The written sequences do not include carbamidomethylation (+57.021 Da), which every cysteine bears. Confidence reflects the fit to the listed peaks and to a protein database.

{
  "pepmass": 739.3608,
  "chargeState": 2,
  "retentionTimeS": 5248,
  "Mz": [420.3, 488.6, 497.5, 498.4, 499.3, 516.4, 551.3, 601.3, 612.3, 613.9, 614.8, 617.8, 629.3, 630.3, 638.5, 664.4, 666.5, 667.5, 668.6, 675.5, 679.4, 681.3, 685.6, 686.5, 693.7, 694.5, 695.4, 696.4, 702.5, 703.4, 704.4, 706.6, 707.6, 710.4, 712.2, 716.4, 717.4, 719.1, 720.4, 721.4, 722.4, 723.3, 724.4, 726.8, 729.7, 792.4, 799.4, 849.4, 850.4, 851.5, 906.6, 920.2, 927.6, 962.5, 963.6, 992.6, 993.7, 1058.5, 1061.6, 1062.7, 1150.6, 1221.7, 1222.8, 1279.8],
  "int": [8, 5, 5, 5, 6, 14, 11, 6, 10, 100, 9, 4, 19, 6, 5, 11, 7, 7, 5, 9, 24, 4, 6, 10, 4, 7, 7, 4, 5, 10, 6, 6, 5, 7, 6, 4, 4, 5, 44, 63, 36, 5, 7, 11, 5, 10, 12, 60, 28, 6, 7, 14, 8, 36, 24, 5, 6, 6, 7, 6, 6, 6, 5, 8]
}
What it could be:
1) AGQCVIGLQMGTN(deam)K (0.95)
Bonds covered: 9 of 13
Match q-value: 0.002
Taxon: Homo sapiens
Explained peaks:
- 420.3: y4+
- 551.3: y5+
- 679.4: y6+
- 792.4: y7+
- 849.4: y8+
- 962.5: y9+
- 1061.6: y10+
- 1221.7: y11+
- 675.5: y12++
- 516.4: b5+
- 629.3: b6+
- 686.5: b7+
- 799.4: b8+
- 927.6: b9+
- 1058.5: b10+
- 499.3: b5-NH3+
- 612.3: b6-NH3+
- 601.3: a6+
- 630.3: b6+ 13C
- 850.4: y8+ 13C
- 963.6: y9+ 13C
- 1062.7: y10+ 13C
- 1222.8: y11+ 13C

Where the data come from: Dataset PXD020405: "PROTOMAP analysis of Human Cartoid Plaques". The analysed material came from Homo sapiens. Sample details: material: carotid atherosclerotic plaque tissue; clinical group: carotid atherosclerosis; method: SDS-PAGE in-gel tryptic digest, label-free LC-MS/MS; fraction: gel band 15. Proteins were cut into peptides with trypsin. Fragmented by CID. Fragment tolerance: 0.5 m/z.